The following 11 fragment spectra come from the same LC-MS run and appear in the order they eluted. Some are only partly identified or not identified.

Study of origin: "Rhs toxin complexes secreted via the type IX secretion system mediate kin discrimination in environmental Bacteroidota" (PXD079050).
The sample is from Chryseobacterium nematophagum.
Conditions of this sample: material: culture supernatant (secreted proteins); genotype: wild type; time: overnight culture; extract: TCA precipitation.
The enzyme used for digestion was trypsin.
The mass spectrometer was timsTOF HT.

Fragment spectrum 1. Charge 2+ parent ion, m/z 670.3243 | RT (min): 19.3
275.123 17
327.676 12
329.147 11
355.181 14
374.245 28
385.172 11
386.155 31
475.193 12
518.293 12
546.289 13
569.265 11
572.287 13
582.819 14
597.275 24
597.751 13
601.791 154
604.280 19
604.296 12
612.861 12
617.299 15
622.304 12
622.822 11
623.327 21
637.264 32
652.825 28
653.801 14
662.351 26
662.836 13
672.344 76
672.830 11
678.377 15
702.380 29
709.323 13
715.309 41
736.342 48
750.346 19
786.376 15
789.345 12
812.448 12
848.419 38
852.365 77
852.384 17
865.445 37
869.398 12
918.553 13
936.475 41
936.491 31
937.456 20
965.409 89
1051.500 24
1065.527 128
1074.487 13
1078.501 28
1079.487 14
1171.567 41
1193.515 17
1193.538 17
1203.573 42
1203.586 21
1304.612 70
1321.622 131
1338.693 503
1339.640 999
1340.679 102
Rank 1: HHQ(deam)AYVDNLNK
Conf.: almost certain, 98%
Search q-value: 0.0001
Identified fragments:
275.123 17 b2
327.676 12 ?
329.147 11 ?
355.181 14 ?
374.245 28 y3
385.172 11 ?
386.155 31 b3-H2O
475.193 12 b8-NH3^2
518.293 12 ?
546.289 13 ?
569.265 11 ?
572.287 13 ?
582.819 14 ?
597.275 24 b10^2
597.751 13 ?
601.791 154 y10^2
604.280 19 ?
604.296 12 ?
612.861 12 ?
617.299 15 ?
622.304 12 ?
622.822 11 ?
623.327 21 ?
637.264 32 ?
652.825 28 ?
653.801 14 ?
662.351 26 ?
662.836 13 ?
672.344 76 ?
672.830 11 ?
678.377 15 ?
702.380 29 y6
709.323 13 ?
715.309 41 ?
736.342 48 ?
750.346 19 ?
786.376 15 ?
789.345 12 ?
812.448 12 ?
848.419 38 y7-NH3
852.365 77 b7
852.384 17 ?
865.445 37 y7
869.398 12 ?
918.553 13 ?
936.475 41 y8
936.491 31 ?
937.456 20 ?
965.409 89 ?
1051.500 24 a9
1065.527 128 y9
1074.487 13 ?
1078.501 28 ?
1079.487 14 b9
1171.567 41 ?
1193.515 17 ?
1193.538 17 b10
1203.573 42 ?
1203.586 21 ?
1304.612 70 ?
1321.622 131 ?
1338.693 503 ?
1339.640 999 precursor
1340.679 102 ?

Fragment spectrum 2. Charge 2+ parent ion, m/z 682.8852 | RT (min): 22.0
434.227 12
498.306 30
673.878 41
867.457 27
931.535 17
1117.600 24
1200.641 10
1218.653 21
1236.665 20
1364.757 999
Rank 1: LLRN(deam)GTFKGETK
Conf.: highly likely, 90%
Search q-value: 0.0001
Identified fragments:
434.227 12 y4
498.306 30 b4
673.878 41 precursor-H2O^2
867.457 27 y8
931.535 17 b8
1117.600 24 b10
1200.641 10 b11-H2O
1218.653 21 b11
1236.665 20 ?
1364.757 999 precursor

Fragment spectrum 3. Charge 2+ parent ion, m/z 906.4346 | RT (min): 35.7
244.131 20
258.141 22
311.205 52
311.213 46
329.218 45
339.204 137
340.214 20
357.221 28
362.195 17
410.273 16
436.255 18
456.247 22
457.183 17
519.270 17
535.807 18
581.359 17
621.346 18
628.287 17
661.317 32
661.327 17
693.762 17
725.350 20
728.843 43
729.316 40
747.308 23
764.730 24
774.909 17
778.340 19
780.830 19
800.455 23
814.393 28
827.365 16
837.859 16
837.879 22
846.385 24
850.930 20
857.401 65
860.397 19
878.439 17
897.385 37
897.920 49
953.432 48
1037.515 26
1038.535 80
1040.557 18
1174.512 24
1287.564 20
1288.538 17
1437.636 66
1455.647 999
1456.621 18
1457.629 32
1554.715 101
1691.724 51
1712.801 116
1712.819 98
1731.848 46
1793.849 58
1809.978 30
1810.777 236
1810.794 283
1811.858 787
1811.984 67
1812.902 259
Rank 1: LGSVPANGYEYYYSTK
Conf.: more likely than not, 70%
Identified fragments:
244.131 20 int GSV
258.141 22 b3
311.205 52 ?
311.213 46 ?
329.218 45 ?
339.204 137 b4-H2O
340.214 20 ?
357.221 28 ?
362.195 17 ?
410.273 16 ?
436.255 18 b5-H2O
456.247 22 ?
457.183 17 ?
519.270 17 ?
535.807 18 ?
581.359 17 ?
621.346 18 b7-H2O
628.287 17 ?
661.317 32 y5
661.327 17 ?
693.762 17 ?
725.350 20 ?
728.843 43 ?
729.316 40 ?
747.308 23 ?
764.730 24 ?
774.909 17 ?
778.340 19 ?
780.830 19 ?
800.455 23 ?
814.393 28 ?
827.365 16 ?
837.859 16 ?
837.879 22 ?
846.385 24 ?
850.930 20 ?
857.401 65 ?
860.397 19 ?
878.439 17 ?
897.385 37 ?
897.920 49 precursor-NH3^2
953.432 48 y7
1037.515 26 ?
1038.535 80 ?
1040.557 18 ?
1174.512 24 ?
1287.564 20 y10
1288.538 17 ?
1437.636 66 y12-H2O
1455.647 999 y12
1456.621 18 ?
1457.629 32 ?
1554.715 101 y13
1691.724 51 ?
1712.801 116 ?
1712.819 98 ?
1731.848 46 ?
1793.849 58 ?
1809.978 30 ?
1810.777 236 ?
1810.794 283 ?
1811.858 787 precursor
1811.984 67 ?
1812.902 259 ?

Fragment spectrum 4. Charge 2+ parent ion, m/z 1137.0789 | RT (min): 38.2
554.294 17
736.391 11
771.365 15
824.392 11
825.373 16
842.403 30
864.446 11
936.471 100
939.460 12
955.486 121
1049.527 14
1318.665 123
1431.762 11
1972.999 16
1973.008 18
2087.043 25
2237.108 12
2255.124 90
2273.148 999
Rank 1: SVNTPTGNAIPTANAGADYTIPK
Conf.: highly likely, 90%
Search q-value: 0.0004
Peptide ends: one end was not made by the enzyme
Identified fragments:
554.294 17 int PTGNAI
736.391 11 y6
771.365 15 b8
824.392 11 b9-H2O
825.373 16 b9-NH3
842.403 30 b9
864.446 11 y8
936.471 100 ?
939.460 12 ?
955.486 121 b10
1049.527 14 y10
1318.665 123 y13
1431.762 11 y14
1972.999 16 y20
1973.008 18 ?
2087.043 25 y21
2237.108 12 ?
2255.124 90 ?
2273.148 999 precursor

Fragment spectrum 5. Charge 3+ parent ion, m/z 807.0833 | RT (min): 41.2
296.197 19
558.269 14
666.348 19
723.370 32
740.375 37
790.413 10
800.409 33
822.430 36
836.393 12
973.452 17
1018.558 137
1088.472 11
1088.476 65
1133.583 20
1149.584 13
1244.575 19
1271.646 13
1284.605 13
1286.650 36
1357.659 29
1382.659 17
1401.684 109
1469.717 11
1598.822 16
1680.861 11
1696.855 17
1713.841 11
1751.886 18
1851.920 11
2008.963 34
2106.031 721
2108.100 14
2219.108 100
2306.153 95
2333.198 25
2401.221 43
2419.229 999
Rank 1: ISIPGTHDSGALHDPVVGPSYTAK
Conf.: almost certain, 99%
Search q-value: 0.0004
Peptide ends: one end was not made by the enzyme
Identified fragments:
296.197 19 b3-H2O
558.269 14 ?
666.348 19 y6
723.370 32 y7
740.375 37 y22^3
790.413 10 ?
800.409 33 ?
822.430 36 y8
836.393 12 ?
973.452 17 ?
1018.558 137 y10
1088.472 11 ?
1088.476 65 ?
1133.583 20 y11
1149.584 13 b12
1244.575 19 ?
1271.646 13 ?
1284.605 13 ?
1286.650 36 b13
1357.659 29 ?
1382.659 17 ?
1401.684 109 b14
1469.717 11 ?
1598.822 16 y16
1680.861 11 ?
1696.855 17 b17
1713.841 11 y17
1751.886 18 ?
1851.920 11 ?
2008.963 34 y20
2106.031 721 y21
2108.100 14 ?
2219.108 100 y22
2306.153 95 y23
2333.198 25 ?
2401.221 43 ?
2419.229 999 precursor

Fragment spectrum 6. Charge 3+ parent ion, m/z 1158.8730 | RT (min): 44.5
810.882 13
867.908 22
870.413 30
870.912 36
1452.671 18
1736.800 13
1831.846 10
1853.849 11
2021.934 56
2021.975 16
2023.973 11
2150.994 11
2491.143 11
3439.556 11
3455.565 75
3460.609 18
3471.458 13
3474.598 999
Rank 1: AWMTHNLGADINQPANPPTQATTGNYYQWGR at M+1
Conf.: about even, 55%
Identified fragments:
810.882 13 b15^2
867.908 22 b16^2
870.413 30 y15^2
870.912 36 y15^2 M+1
1452.671 18 b13
1736.800 13 ?
1831.846 10 b17
1853.849 11 y16
2021.934 56 y18
2021.975 16 ?
2023.973 11 ?
2150.994 11 ?
2491.143 11 ?
3439.556 11 ?
3455.565 75 ?
3460.609 18 ?
3471.458 13 ?
3474.598 999 ?

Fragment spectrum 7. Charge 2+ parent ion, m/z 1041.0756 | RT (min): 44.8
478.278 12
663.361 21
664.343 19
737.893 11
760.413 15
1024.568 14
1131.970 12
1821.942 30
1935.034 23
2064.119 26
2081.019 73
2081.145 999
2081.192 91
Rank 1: GTNKQ(deam)EVRFGIASGVYLLK
Conf.: less likely, 30%
Also possible: GTN(deam)KQEVRFGIASGVYLLK [less likely, 20%]
The doubt is over which residue is modified.
Identified fragments (first sequence):
478.278 12 ?
663.361 21 ?
664.343 19 ?
737.893 11 ?
760.413 15 ?
1024.568 14 ?
1131.970 12 ?
1821.942 30 b17
1935.034 23 b18
2064.119 26 ?
2081.019 73 ?
2081.145 999 precursor
2081.192 91 ?

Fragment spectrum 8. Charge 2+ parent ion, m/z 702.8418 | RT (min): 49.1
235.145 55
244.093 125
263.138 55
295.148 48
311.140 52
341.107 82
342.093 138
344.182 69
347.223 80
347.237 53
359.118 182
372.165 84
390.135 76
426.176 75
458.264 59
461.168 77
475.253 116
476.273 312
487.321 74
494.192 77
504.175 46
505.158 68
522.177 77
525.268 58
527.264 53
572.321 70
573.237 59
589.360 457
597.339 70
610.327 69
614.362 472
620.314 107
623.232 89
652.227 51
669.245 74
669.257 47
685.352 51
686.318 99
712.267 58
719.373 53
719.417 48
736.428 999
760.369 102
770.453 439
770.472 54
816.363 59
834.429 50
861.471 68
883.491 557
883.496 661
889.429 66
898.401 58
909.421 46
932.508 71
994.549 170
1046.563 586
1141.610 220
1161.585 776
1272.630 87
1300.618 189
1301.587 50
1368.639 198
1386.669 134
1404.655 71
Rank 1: NQ(deam)DYFFLETVK
Conf.: highly likely, 85%
Also possible: N(deam)QDYFFLETVK [less likely, 15%]
The doubt is over which residue is modified.
Identified fragments (first sequence):
235.145 55 ?
244.093 125 b2
263.138 55 ?
295.148 48 ?
311.140 52 int YF
341.107 82 b3-H2O
342.093 138 b3-NH3
344.182 69 int LET
347.223 80 y3
347.237 53 ?
359.118 182 b3
372.165 84 ?
390.135 76 ?
426.176 75 ?
458.264 59 y4-H2O
461.168 77 ?
475.253 116 ?
476.273 312 y4
487.321 74 ?
494.192 77 a4
504.175 46 b4-H2O
505.158 68 b4-NH3
522.177 77 b4
525.268 58 ?
527.264 53 ?
572.321 70 y5-NH3
573.237 59 int DYFF
589.360 457 y5
597.339 70 ?
610.327 69 ?
614.362 472 ?
620.314 107 ?
623.232 89 ?
652.227 51 b5-NH3
669.245 74 ?
669.257 47 b5
685.352 51 ?
686.318 99 ?
712.267 58 ?
719.373 53 ?
719.417 48 ?
736.428 999 y6
760.369 102 ?
770.453 439 ?
770.472 54 ?
816.363 59 ?
834.429 50 ?
861.471 68 ?
883.491 557 y7
883.496 661 ?
889.429 66 ?
898.401 58 ?
909.421 46 ?
932.508 71 ?
994.549 170 ?
1046.563 586 y8
1141.610 220 ?
1161.585 776 y9
1272.630 87 y10-H2O
1300.618 189 ?
1301.587 50 ?
1368.639 198 ?
1386.669 134 ?
1404.655 71 ?

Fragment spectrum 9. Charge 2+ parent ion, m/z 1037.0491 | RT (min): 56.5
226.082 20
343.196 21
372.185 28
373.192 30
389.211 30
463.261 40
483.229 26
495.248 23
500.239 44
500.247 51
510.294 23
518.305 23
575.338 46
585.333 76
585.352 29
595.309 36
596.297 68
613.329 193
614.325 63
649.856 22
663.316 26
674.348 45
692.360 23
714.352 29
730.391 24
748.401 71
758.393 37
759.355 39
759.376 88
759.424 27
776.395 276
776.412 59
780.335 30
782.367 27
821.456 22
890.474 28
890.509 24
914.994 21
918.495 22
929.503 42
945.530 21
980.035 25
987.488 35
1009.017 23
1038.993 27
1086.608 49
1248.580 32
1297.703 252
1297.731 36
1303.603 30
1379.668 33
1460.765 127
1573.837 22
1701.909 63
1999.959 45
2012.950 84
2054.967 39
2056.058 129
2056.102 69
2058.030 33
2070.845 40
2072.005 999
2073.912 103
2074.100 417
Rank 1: NSGIQIYPNPVSDILN(deam)VTK
Conf.: more likely than not, 75%
Identified fragments:
226.082 20 ?
343.196 21 ?
372.185 28 b4
373.192 30 ?
389.211 30 ?
463.261 40 ?
483.229 26 b5-NH3
495.248 23 ?
500.239 44 ?
500.247 51 b5
510.294 23 ?
518.305 23 ?
575.338 46 y5
585.333 76 a6
585.352 29 ?
595.309 36 ?
596.297 68 b6-NH3
613.329 193 b6
614.325 63 ?
649.856 22 ?
663.316 26 ?
674.348 45 ?
692.360 23 ?
714.352 29 ?
730.391 24 ?
748.401 71 a7
758.393 37 b7-H2O
759.355 39 ?
759.376 88 b7-NH3
759.424 27 ?
776.395 276 b7
776.412 59 ?
780.335 30 ?
782.367 27 ?
821.456 22 ?
890.474 28 y8
890.509 24 ?
914.994 21 ?
918.495 22 ?
929.503 42 ?
945.530 21 ?
980.035 25 y18^2
987.488 35 b9
1009.017 23 ?
1038.993 27 ?
1086.608 49 y10
1248.580 32 ?
1297.703 252 y12
1297.731 36 ?
1303.603 30 ?
1379.668 33 ?
1460.765 127 y13
1573.837 22 y14
1701.909 63 y15
1999.959 45 ?
2012.950 84 ?
2054.967 39 ?
2056.058 129 ?
2056.102 69 ?
2058.030 33 ?
2070.845 40 ?
2072.005 999 ?
2073.912 103 ?
2074.100 417 ?

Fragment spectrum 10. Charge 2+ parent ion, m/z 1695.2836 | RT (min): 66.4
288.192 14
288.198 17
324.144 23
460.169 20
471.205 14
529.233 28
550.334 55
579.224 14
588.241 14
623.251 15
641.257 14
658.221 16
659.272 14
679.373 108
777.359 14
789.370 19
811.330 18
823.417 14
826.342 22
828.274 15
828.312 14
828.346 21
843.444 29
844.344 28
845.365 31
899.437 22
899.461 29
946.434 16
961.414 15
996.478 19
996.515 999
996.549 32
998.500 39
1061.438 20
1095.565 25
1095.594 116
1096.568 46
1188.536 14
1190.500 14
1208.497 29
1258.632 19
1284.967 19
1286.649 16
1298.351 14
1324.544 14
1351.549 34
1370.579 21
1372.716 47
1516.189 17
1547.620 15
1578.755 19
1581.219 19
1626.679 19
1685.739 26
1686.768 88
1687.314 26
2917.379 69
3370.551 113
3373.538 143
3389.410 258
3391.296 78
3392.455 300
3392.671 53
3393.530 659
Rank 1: ETQNAN(deam)WTN(deam)FYSNIQGFNYVPGYEYVLR
Conf.: less likely, 15%
Also possible: ETQNAN(deam)WTNFYSN(deam)IQGFNYVPGYEYVLR [less likely, 10%]; ETQNAN(deam)WTNFYSNIQ(deam)GFNYVPGYEYVLR [less likely, 10%]; ETQNAN(deam)WTNFYSNIQGFN(deam)YVPGYEYVLR [less likely, 5%]
The doubt is over which residue is modified.
Identified fragments (first sequence):
288.192 14 ?
288.198 17 y2
324.144 23 ?
460.169 20 ?
471.205 14 ?
529.233 28 ?
550.334 55 y4
579.224 14 ?
588.241 14 ?
623.251 15 ?
641.257 14 b6-H2O
658.221 16 ?
659.272 14 b6
679.373 108 y5
777.359 14 ?
789.370 19 ?
811.330 18 ?
823.417 14 ?
826.342 22 ?
828.274 15 ?
828.312 14 b7-NH3
828.346 21 ?
843.444 29 ?
844.344 28 ?
845.365 31 ?
899.437 22 ?
899.461 29 y7
946.434 16 ?
961.414 15 ?
996.478 19 ?
996.515 999 y8
996.549 32 ?
998.500 39 ?
1061.438 20 b9
1095.565 25 ?
1095.594 116 y9
1096.568 46 ?
1188.536 14 ?
1190.500 14 ?
1208.497 29 b10
1258.632 19 y10
1284.967 19 ?
1286.649 16 ?
1298.351 14 ?
1324.544 14 ?
1351.549 34 ?
1370.579 21 ?
1372.716 47 y11
1516.189 17 y25^2
1547.620 15 ?
1578.755 19 ?
1581.219 19 ?
1626.679 19 ?
1685.739 26 b14
1686.768 88 precursor-NH3^2
1687.314 26 ?
2917.379 69 y24
3370.551 113 ?
3373.538 143 ?
3389.410 258 ?
3391.296 78 ?
3392.455 300 ?
3392.671 53 ?
3393.530 659 ?

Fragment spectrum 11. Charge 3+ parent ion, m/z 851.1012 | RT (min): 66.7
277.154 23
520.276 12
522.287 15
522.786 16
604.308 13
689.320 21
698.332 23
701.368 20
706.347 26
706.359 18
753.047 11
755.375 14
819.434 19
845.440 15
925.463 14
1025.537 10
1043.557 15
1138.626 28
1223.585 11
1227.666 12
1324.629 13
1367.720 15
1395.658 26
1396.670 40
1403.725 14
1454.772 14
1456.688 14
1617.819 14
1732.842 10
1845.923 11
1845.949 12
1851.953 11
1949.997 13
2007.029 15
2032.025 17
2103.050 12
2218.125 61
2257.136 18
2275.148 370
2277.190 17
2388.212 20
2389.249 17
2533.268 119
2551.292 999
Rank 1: YLGPNGVLQTLATGS(-h2o)YDIWANTSK
Conf.: less likely, 35%
Also possible: YLGPNGVLQTLATGSYD(-h2o)IWANTSK [less likely, 25%]; YLGPNGVLQTLAT(-h2o)GSYDIWANTSK [less likely, 25%]
The doubt is over which residue is modified.
Identified fragments (first sequence):
277.154 23 b2
520.276 12 y5
522.287 15 ?
522.786 16 ?
604.308 13 ?
689.320 21 y6-NH3
698.332 23 y13^2
701.368 20 b7
706.347 26 y6
706.359 18 ?
753.047 11 ?
755.375 14 ?
819.434 19 y7
845.440 15 precursor-NH3^3
925.463 14 b9-NH3
1025.537 10 b10-H2O
1043.557 15 b10
1138.626 28 b11-H2O
1223.585 11 y11
1227.666 12 b12
1324.629 13 y12
1367.720 15 b14-H2O
1395.658 26 y13
1396.670 40 y13 M+1
1403.725 14 ?
1454.772 14 b15
1456.688 14 ?
1617.819 14 b16
1732.842 10 b17
1845.923 11 ?
1845.949 12 b18
1851.953 11 ?
1949.997 13 y18
2007.029 15 y19
2032.025 17 b19
2103.050 12 b20
2218.125 61 y21
2257.136 18 y22-H2O
2275.148 370 y22
2277.190 17 ?
2388.212 20 y23
2389.249 17 ?
2533.268 119 ?
2551.292 999 precursor